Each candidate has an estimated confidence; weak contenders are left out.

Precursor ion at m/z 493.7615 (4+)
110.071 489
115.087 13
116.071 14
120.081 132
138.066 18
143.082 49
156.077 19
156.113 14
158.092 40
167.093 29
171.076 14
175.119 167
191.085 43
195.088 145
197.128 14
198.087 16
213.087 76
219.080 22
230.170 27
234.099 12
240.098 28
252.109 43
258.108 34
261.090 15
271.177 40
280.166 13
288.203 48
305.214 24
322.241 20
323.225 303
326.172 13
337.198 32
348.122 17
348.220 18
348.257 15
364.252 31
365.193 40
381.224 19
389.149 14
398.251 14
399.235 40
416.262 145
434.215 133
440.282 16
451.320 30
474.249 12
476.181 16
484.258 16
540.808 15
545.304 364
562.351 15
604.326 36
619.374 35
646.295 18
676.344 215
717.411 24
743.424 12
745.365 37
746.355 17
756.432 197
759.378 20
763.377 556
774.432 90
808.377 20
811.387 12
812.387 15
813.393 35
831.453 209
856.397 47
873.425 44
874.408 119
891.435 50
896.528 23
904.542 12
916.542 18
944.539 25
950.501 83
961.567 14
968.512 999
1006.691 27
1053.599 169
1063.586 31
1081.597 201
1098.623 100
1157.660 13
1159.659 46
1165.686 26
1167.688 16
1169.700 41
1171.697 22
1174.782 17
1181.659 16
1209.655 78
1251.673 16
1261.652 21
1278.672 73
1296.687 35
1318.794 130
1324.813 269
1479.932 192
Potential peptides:
#1 (+304.21)-HGGLSPDLQSMEQIR (99%)
Calculated mass: 1971.0168 Da | Explained intensity: 61% | Cleavages seen: 9 of 14 | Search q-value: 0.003 | Observed mass: 1971.017 Da | Order taken from the database: H1-S5, P6-D7
Annotated peaks:
mz,ion
110.071,imm. H
158.092,y1-NH3+
175.119,y1+
191.085,internal SM-CO
213.087,internal PD
219.080,internal SM
240.098,internal EQ-H2O
258.108,internal EQ
261.090,internal ME
271.177,y2-NH3+
288.203,y2+
305.214,whole tag
326.172,internal PDL
348.122,internal SME
389.149,internal MEQ
398.251,y3-H2O+
399.235,y3-NH3+
416.262,y3+
476.181,internal QSME
545.304,y4+
676.344,y5+
745.365,y6-H2O+
746.355,y6-NH3+
756.432,b5+
763.377,y6+
873.425,y7-H2O+
874.408,y7-NH3+
891.435,y7+
950.501,b7-H2O+
968.512,b7+
1053.599,a8+
1063.586,b8-H2O+
1081.597,b8+
1181.659,a9+
1209.655,b9+
1278.672,b10-H2O+
1296.687,b10+

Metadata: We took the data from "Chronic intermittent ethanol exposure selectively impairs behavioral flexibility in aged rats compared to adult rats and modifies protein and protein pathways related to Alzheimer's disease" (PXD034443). Sample species: Rattus norvegicus. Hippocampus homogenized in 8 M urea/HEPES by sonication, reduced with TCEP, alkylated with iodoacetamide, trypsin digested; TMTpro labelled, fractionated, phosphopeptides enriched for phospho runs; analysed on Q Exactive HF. Sample details: material: hippocampus; time: young adult (8 weeks old at start); tmt mix: ethanol gavage and water gavage rats; fraction: 22. The protease here was trypsin. The instrument used was Q Exactive HF.